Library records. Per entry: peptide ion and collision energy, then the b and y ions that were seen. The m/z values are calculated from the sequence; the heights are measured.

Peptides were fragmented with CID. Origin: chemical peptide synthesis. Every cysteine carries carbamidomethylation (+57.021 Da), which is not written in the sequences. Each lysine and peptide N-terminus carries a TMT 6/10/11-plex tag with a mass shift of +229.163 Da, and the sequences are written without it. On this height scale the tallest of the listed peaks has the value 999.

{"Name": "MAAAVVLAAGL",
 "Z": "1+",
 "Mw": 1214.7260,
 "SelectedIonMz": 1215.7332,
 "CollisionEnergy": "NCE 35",
 "peak_list": [[361.211, 10, "b(1)"], [432.248, 30, "b(2)"], [503.285, 70, "b(3)"], [574.322, 160, "b(4)"], [673.390, 380, "b(5)"], [772.459, 579, "b(6)"], [885.543, 729, "b(7)"], [956.580, 999, "b(8)"], [1027.617, 929, "b(9)"], [1084.639, 539, "b(10)"]]}

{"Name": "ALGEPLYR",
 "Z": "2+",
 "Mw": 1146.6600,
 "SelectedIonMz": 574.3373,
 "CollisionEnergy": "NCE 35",
 "peak_list": [[175.119, 80, "y(1)"], [301.207, 180, "b(1)"], [338.182, 20, "y(2)"], [414.291, 150, "b(2)"], [471.313, 170, "b(3)"], [548.319, 999, "y(4)"], [600.355, 959, "b(4)"], [677.362, 20, "y(5)"], [697.408, 30, "b(5)"], [734.383, 180, "y(6)"], [810.492, 330, "b(6)"], [847.467, 170, "y(7)"], [973.556, 170, "b(7)"]]}

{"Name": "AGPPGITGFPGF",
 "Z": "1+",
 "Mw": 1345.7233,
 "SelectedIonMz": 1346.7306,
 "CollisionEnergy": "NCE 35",
 "peak_list": [[455.282, 20, "b(3)"], [524.250, 10, "y(5)"], [609.356, 90, "b(5)"], [722.440, 180, "b(6)"], [795.404, 20, "y(8)"], [823.488, 140, "b(7)"], [880.509, 220, "b(8)"], [892.456, 30, "y(9)"], [989.509, 220, "y(10)"], [1027.577, 999, "b(9)"], [1046.531, 140, "y(11)"], [1124.630, 20, "b(10)"], [1181.652, 90, "b(11)"]]}

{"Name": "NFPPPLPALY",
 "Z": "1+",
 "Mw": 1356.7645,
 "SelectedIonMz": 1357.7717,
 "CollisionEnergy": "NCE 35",
 "peak_list": [[463.255, 70, "y(4)"], [491.282, 100, "b(2)"], [588.334, 50, "b(3)"], [673.392, 30, "y(6)"], [685.387, 20, "b(4)"], [770.445, 200, "y(7)"], [867.497, 999, "y(8)"], [895.524, 330, "b(6)"], [992.577, 10, "b(7)"], [1014.566, 180, "y(9)"], [1063.614, 190, "b(8)"], [1176.698, 350, "b(9)"]]}

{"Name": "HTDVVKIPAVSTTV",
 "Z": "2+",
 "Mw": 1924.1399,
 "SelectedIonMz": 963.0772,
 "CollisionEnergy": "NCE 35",
 "peak_list": [[367.229, 100, "b(1)"], [468.277, 50, "b(2)"], [583.304, 599, "b(3)"], [626.395, 779, "b(7) 2+"], [674.372, 400, "y(7)"], [674.921, 110, "b(8) 2+"], [682.372, 190, "b(4)"], [710.440, 789, "b(9) 2+"], [759.974, 999, "b(10) 2+"], [781.441, 220, "b(5)"], [787.456, 80, "y(8)"], [803.490, 330, "b(11) 2+"], [854.014, 240, "b(12) 2+"], [904.538, 190, "b(13) 2+"], [1138.698, 360, "b(6)"], [1144.714, 180, "y(9)"], [1243.782, 120, "y(10)"], [1251.782, 769, "b(7)"], [1342.851, 330, "y(11)"], [1419.872, 30, "b(9)"], [1457.878, 50, "y(12)"], [1518.941, 30, "b(10)"], [1558.925, 100, "y(13)"]]}

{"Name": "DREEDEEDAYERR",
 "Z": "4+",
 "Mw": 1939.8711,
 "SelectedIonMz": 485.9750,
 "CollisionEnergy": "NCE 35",
 "peak_list": [[166.114, 110, "y(2) 2+"], [175.119, 50, "y(1)"], [230.635, 20, "y(3) 2+"], [251.153, 20, "b(2) 2+"], [312.167, 20, "y(4) 2+"], [313.482, 40, "y(7) 3+"], [331.220, 30, "y(2)"], [345.197, 30, "b(1)"], [347.685, 999, "y(5) 2+"], [356.497, 20, "y(8) 3+"], [380.195, 20, "b(4) 2+"], [405.199, 120, "y(6) 2+"], [437.709, 150, "b(5) 2+"], [460.263, 60, "y(3)"], [469.720, 130, "y(7) 2+"], [502.230, 70, "b(6) 2+"], [532.901, 50, "y(12) 3+"], [534.241, 70, "y(8) 2+"], [566.751, 130, "b(7) 2+"], [589.594, 80, "b(12) 3+"], [591.755, 50, "y(9) 2+"], [623.326, 10, "y(4)"], [624.265, 659, "b(8) 2+"], [656.276, 10, "y(10) 2+"], [659.783, 110, "b(9) 2+"], [720.797, 20, "y(11) 2+"], [741.315, 30, "b(10) 2+"], [805.836, 130, "b(11) 2+"]]}

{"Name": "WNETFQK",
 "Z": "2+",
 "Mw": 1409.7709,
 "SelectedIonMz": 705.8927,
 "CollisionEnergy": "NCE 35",
 "peak_list": [[376.276, 400, "y(1)"], [416.250, 390, "b(1)"], [504.334, 300, "y(2)"], [530.292, 270, "b(2)"], [651.403, 420, "y(3)"], [659.335, 739, "b(3)"], [752.450, 809, "y(4)"], [760.383, 270, "b(4)"], [881.493, 330, "y(5)"], [907.451, 300, "b(5)"], [995.536, 999, "y(6)"], [1035.510, 420, "b(6)"]]}

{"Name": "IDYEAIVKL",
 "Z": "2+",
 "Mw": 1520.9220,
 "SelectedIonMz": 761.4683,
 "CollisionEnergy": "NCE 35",
 "peak_list": [[343.254, 90, "b(1)"], [458.281, 500, "b(2)"], [489.360, 210, "y(2)"], [588.428, 240, "y(3)"], [590.345, 10, "y(8) 2+"], [621.345, 90, "b(3)"], [695.921, 999, "b(8) 2+"], [701.512, 120, "y(4)"], [750.387, 170, "b(4)"], [772.549, 170, "y(5)"], [821.424, 200, "b(5)"], [901.592, 130, "y(6)"], [934.508, 250, "b(6)"], [1033.577, 160, "b(7)"], [1064.655, 500, "y(7)"], [1179.682, 240, "y(8)"]]}

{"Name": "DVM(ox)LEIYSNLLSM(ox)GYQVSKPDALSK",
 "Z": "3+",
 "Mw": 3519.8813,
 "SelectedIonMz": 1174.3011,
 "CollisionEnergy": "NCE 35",
 "peak_list": [[647.429, 600, "y(4)"], [652.403, 200, "y(8) 2+"], [701.937, 100, "y(9) 2+"], [765.966, 100, "y(10) 2+"], [833.428, 200, "b(5)"], [859.509, 999, "y(6)"], [876.009, 100, "y(12) 2+"], [946.512, 300, "b(6)"], [993.043, 200, "y(14) 2+"], [1049.585, 100, "y(15) 2+"], [1109.575, 200, "b(7)"], [1206.664, 200, "y(18) 2+"], [1216.767, 100, "y(7)"], [1288.196, 300, "y(19) 2+"], [1303.799, 300, "y(8)"], [1331.697, 600, "b(19) 2+"], [1344.738, 100, "y(20) 2+"], [1402.867, 100, "y(9)"], [1409.259, 200, "y(21) 2+"], [1423.734, 200, "b(10)"], [1437.737, 600, "b(21) 2+"], [1465.801, 100, "y(22) 2+"], [1473.256, 100, "b(22) 2+"], [1529.798, 100, "b(23) 2+"], [1530.926, 100, "y(10)"], [1536.818, 200, "b(11)"], [1588.853, 100, "y(24) 2+"]]}

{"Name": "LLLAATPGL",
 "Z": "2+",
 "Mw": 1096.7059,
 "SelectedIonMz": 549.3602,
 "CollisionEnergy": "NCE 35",
 "peak_list": [[286.176, 689, "y(3)"], [387.224, 70, "y(4)"], [640.460, 20, "b(4)"], [711.497, 90, "b(5)"], [812.544, 999, "b(6)"]]}

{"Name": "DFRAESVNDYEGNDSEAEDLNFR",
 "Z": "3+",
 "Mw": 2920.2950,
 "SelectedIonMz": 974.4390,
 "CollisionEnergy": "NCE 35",
 "peak_list": [[322.187, 10, "y(2)"], [324.687, 10, "b(3) 2+"], [345.197, 90, "b(1)"], [424.727, 60, "b(5) 2+"], [436.230, 20, "y(3)"], [468.243, 20, "b(6) 2+"], [517.777, 10, "b(7) 2+"], [549.314, 220, "y(4)"], [574.799, 40, "b(8) 2+"], [598.265, 10, "y(10) 2+"], [632.312, 999, "b(9) 2+"], [664.341, 100, "y(5)"], [683.797, 60, "y(12) 2+"], [713.844, 90, "b(10) 2+"], [719.404, 20, "b(4)"], [748.318, 10, "y(13) 2+"], [778.365, 380, "b(11) 2+"], [793.384, 50, "y(6)"], [806.876, 70, "b(12) 2+"], [829.850, 30, "y(14) 2+"], [848.446, 70, "b(5)"], [864.421, 270, "y(7)"], [887.364, 10, "y(15) 2+"], [921.411, 849, "b(14) 2+"], [935.478, 60, "b(6)"], [944.385, 90, "y(16) 2+"], [964.927, 80, "b(15) 2+"], [993.464, 50, "y(8)"], [993.919, 30, "y(17) 2+"], [1029.448, 180, "b(16) 2+"], [1034.547, 40, "b(7)"], [1064.966, 30, "b(17) 2+"], [1080.496, 320, "y(9)"], [1101.957, 10, "y(19) 2+"], [1129.488, 70, "b(18) 2+"], [1148.590, 30, "b(8)"], [1187.001, 440, "b(19) 2+"], [1195.523, 70, "y(10)"], [1243.543, 40, "b(20) 2+"], [1263.617, 60, "b(9)"], [1289.060, 280, "y(22) 2+"], [1300.565, 110, "b(21) 2+"], [1309.566, 30, "y(11)"], [1366.587, 190, "y(12)"], [1374.099, 30, "b(22) 2+"], [1495.630, 30, "y(13)"], [1555.723, 20, "b(11)"], [1658.693, 250, "y(14)"], [1773.720, 20, "y(15)"]]}

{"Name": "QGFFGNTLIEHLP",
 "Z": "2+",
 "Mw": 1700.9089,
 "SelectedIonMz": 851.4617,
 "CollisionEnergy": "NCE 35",
 "peak_list": [[737.388, 809, "b(11) 2+"], [793.930, 999, "b(12) 2+"], [981.499, 20, "b(7)"], [1094.583, 50, "b(8)"], [1207.667, 80, "b(9)"], [1336.710, 150, "b(10)"]]}